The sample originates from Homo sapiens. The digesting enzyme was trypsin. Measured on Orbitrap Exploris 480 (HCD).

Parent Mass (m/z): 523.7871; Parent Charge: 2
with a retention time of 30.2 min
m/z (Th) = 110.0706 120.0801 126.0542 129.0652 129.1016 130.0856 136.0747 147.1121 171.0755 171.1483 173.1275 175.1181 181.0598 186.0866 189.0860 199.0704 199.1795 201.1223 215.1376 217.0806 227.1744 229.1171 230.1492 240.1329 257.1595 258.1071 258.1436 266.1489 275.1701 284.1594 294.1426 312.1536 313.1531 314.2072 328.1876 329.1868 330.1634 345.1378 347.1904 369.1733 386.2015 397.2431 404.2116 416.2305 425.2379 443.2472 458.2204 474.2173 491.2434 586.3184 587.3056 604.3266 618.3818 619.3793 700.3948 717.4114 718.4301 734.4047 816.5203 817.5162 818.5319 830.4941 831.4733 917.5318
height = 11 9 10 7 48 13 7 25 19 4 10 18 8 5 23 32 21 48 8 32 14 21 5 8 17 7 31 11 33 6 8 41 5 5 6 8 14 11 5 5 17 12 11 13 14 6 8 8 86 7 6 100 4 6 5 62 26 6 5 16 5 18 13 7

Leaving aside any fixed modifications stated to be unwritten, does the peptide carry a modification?
No, none to report.

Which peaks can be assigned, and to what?
  129.1016 y1-H2O
  130.0856 y1-NH3
  147.1121 y1
  173.1275 int SL-CO
  189.0860 a2
  199.0704 b2-H2O
  199.1795 int LL-CO
  201.1223 int SL
  217.0806 b2
  227.1744 int LL
  257.1595 y2-H2O
  258.1071 int EQ
  258.1436 y2-NH3
  275.1701 y2
  312.1536 b3-H2O
  314.2072 int SLL
  330.1634 b3
  345.1378 int SEQ
  386.2015 y3-H2O
  404.2116 y3
  425.2379 b4-H2O
  443.2472 b4
  458.2204 int LSEQ
  474.2173 y4-NH3
  491.2434 y4
  586.3184 y5-H2O
  587.3056 y5-NH3
  604.3266 y5
  717.4114 y6
  830.4941 y7
  917.5318 y8

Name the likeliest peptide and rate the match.
ESLLLSEQK
Confidence: near certain, 99%

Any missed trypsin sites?
No missed sites.